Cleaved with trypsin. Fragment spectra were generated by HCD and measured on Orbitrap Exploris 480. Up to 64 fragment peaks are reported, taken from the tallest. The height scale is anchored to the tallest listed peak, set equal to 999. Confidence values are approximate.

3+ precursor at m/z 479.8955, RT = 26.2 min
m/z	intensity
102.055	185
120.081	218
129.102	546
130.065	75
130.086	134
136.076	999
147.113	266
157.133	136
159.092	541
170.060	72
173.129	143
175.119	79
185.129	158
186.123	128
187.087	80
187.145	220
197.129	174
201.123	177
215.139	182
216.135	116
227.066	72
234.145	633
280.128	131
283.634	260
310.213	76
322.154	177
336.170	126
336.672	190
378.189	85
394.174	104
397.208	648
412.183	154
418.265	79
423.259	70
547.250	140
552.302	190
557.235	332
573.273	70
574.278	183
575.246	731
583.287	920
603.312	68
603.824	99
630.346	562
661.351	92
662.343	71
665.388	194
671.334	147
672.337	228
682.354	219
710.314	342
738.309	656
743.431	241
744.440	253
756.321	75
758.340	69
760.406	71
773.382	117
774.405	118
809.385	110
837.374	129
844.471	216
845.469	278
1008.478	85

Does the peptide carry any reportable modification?
The answer is no.

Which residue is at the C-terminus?
Residue: lysine (K).

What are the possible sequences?
EDGKYYVWYSK
Conf.: 99%

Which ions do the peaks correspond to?
136.076 immonium Y; 583.287 y_4; 575.246 b_5-18; 738.309 b_6-18; 397.208 y_3; 234.145 y_2; 129.102 y_1-18; 159.092 immonium W; 147.113 y_1; 283.634 y_4-17(2+); 682.354 y_5; 102.055 a_1; 412.183 b_4-18; 130.086 y_1-17; 837.374 b_7-18; 186.123 GK internal; 216.135 y_2-18; 1008.478 y_7; 756.321 b_6; 227.066 b_2-18
Likely co-fragmented peptide: KKTTSDLLEYIK, charge 3, m/z 480.28; its peaks: 423.259 y_3; 552.302 y_4; 661.351 b_6; 665.388 y_5